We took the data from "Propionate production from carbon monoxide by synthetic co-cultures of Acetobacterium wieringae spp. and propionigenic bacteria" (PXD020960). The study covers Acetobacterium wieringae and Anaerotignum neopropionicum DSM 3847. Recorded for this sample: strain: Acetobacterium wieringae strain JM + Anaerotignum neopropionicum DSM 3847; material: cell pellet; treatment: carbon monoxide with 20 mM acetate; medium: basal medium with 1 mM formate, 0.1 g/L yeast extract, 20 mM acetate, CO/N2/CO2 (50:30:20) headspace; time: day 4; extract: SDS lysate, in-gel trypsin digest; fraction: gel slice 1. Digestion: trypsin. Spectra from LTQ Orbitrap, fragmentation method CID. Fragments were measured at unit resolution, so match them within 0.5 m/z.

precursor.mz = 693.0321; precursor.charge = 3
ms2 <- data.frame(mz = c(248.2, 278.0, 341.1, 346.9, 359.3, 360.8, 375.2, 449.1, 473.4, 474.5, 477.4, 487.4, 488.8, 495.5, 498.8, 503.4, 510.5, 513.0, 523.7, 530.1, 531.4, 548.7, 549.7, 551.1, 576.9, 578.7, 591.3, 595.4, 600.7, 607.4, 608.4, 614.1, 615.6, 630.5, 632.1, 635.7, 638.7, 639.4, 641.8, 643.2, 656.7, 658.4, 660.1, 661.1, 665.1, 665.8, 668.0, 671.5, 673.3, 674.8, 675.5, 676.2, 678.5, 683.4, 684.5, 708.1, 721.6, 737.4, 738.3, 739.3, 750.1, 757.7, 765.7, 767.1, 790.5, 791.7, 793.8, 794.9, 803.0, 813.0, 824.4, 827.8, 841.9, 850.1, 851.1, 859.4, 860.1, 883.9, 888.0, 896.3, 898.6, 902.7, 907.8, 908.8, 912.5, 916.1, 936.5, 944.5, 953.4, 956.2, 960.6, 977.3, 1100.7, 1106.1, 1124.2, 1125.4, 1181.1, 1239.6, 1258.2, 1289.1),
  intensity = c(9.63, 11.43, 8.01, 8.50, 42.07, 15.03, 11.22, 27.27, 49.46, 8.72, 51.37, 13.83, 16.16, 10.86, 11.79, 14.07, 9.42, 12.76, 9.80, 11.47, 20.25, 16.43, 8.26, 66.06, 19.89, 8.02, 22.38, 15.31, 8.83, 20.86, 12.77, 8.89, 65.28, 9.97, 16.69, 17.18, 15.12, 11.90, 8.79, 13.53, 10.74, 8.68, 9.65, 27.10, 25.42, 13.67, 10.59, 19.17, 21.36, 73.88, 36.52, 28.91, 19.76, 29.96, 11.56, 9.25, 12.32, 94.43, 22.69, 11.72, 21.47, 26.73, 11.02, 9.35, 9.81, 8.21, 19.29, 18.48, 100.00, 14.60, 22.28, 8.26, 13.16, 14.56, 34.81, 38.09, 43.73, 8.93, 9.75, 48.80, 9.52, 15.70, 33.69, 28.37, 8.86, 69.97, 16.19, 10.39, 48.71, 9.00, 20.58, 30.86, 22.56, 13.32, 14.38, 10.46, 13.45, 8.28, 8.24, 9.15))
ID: VFNAFLDGLFGPVNLNPDK, 99%
Chemical formula: C98H145N23O27 | Matched intensity: 39% | Bonds covered: 10 of 18 | Observed mass: 2076.074 Da
Annotated peaks:
m/z 359.3: y3
m/z 473.4: y4
m/z 896.3: y8
m/z 953.4: y9
m/z 477.4: y9 2+
m/z 551.1: y10 2+
m/z 607.4: y11 2+
m/z 635.7: y12 2+
m/z 750.1: y14 2+
m/z 859.4: y16 2+
m/z 916.1: y17 2+
m/z 977.3: b9
m/z 591.3: b11 2+
m/z 803.0: b15 2+
m/z 860.1: b16 2+
m/z 341.1: y3-H2O
m/z 737.4: b14-H2O 2+
m/z 851.1: b16-H2O 2+
m/z 474.5: y4 M+1